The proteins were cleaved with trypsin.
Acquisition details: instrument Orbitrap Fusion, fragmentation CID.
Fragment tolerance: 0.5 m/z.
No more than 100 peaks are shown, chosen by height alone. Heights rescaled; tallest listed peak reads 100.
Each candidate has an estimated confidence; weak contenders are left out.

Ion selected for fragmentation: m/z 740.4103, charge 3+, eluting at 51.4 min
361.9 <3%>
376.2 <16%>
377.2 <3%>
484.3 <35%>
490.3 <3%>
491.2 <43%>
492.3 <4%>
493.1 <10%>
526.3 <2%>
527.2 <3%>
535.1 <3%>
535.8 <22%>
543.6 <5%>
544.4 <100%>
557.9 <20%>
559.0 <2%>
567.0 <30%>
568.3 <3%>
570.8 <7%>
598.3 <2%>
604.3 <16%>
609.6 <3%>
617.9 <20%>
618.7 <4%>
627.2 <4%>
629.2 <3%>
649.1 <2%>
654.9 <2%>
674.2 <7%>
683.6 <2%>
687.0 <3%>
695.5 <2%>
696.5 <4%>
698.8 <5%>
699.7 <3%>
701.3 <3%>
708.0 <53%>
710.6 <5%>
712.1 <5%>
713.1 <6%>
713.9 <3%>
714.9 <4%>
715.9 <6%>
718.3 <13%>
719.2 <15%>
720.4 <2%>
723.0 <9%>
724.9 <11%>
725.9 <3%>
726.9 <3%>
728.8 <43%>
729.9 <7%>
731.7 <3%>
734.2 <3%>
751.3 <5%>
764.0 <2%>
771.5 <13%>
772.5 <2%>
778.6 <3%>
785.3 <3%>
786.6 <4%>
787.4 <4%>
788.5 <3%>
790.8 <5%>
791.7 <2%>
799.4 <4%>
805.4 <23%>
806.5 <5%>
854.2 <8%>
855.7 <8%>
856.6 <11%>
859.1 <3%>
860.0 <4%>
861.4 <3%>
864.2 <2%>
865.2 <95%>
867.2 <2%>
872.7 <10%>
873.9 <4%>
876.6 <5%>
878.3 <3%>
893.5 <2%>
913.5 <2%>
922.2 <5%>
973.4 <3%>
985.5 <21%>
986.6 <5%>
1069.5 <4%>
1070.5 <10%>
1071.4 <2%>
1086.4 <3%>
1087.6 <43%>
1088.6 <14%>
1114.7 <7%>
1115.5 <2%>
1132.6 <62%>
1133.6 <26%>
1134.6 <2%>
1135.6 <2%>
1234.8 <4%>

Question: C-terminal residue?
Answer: Lysine (K).

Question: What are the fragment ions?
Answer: 376.2: y(1) +K[TMT6plex], 491.2: y(2) +D, 604.3: y(3) +L, 718.3: y(4) +N, 805.4: y(5) +S, 1087.6: y(8) +PNA, 544.4: y(8)²⁺, 617.9: y(9)²⁺ +M[Oxidation], 724.9: y(11)²⁺ +TL, 771.5: b(4), 985.5: b(6) +TL, 1132.6: b(7) +M[Oxidation], 567.0: b(7)²⁺, 708.0: b(10)²⁺ +PNA, 865.2: b(13)²⁺ +SNL, 1070.5: y(8)-NH3, 557.9: b(7)-H2O²⁺, 377.2: y(1) 13C, 492.3: y(2) 13C, 772.5: b(4) 13C, 806.5: y(5) 13C, 986.6: b(6) 13C, 1071.4: y(8)-NH3 13C, 1088.6: y(8) 13C, 1133.6: b(7) 13C

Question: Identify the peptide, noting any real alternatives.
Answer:
1. [TMT6plex]-LEWLTLM[Oxidation]PNASNLDK[TMT6plex]: 99%